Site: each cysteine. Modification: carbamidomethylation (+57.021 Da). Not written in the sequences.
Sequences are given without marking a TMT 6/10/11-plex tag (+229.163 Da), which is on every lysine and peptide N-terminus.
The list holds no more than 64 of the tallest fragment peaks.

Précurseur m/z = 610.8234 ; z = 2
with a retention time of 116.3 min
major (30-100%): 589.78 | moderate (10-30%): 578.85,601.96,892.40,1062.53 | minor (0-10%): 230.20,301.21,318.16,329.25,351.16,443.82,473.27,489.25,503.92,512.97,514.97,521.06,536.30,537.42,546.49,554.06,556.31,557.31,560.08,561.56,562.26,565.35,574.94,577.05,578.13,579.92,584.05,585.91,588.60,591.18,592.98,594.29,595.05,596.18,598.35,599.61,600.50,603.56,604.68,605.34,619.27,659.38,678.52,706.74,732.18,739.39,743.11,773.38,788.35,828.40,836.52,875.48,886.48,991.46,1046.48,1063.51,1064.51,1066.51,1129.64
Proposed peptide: VCLGNICR
Confidence in the match: 0.99
Competing matches: nothing close
Molecular formula: C47[13C]4H90N15[15N]O14S2 | Calculated mass: 1219.6368 Da | Observed mass: 1219.632 Da
Peak assignments:
a1	301.21
y2-NH3	318.16
b1	329.25
b2	489.25
y4	562.26
precursor-H2O 2+	601.96
b4	659.38
b5	773.38
b6	886.48
y7	892.40
b7	1046.48

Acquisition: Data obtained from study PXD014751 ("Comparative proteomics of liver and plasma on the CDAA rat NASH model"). The sample comes from Rattus norvegicus. Liver homogenised, or plasma depleted of six abundant proteins; SDS denaturation, TCEP/iodoacetamide, acetone precipitation, trypsin/LysC digest, TMT labelling, high-pH reversed-phase fractionation into 8 fractions; nanoLC C18 75 cm, Orbitrap Fusion Lumos SPS-MS3. Experimental condition: strain: Han Wistar (RjHan:WI); time: 12 weeks on diet; diet: CDAA and CSAA animals mixed in one TMT plex. Digest: trypsin. Fragment spectra were generated by CID and measured on Orbitrap Fusion Lumos. Fragments were measured at unit resolution, so match them within 0.5 m/z.